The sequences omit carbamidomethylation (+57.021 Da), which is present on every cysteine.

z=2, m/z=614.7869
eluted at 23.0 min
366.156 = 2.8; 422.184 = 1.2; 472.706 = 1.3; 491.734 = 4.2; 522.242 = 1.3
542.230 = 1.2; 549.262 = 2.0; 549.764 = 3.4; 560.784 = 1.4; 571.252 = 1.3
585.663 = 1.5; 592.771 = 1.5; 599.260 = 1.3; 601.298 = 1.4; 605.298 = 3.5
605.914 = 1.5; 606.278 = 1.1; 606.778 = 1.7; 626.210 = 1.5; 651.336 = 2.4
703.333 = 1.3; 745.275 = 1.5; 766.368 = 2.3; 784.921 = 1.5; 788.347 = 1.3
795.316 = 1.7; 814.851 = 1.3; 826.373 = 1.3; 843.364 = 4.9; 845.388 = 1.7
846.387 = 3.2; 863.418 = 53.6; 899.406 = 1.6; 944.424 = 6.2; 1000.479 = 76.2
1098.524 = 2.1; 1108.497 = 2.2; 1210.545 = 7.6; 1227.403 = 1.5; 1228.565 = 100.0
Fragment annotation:
651.336 → y5
766.368 → y6
863.418 → y7
1000.479 → y8
549.262 → y9++
366.156 → b3
846.387 → y7-NH3
491.734 → y8-H2O++
606.278 → parent-NH3++
1228.565 → parent
First choice: MPHPDTDFLR 98%
Modifications: none
Calculated mass: 1227.5706 Da
Precursor mass error: -9.3 ppm
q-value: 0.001
Source protein: Stress response protein NST1 (PDIGIT_LOCUS13417, A0A9W4USC9)
Species: Periconia digitata
Measured neutral mass: 1227.559 Da

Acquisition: Material from Periconia digitata was analysed. Conditions of this sample: strain: Y3 (CNCM I-4278); material: mycelium. The digesting enzyme was trypsin. The mass spectrometer was timsTOF Pro.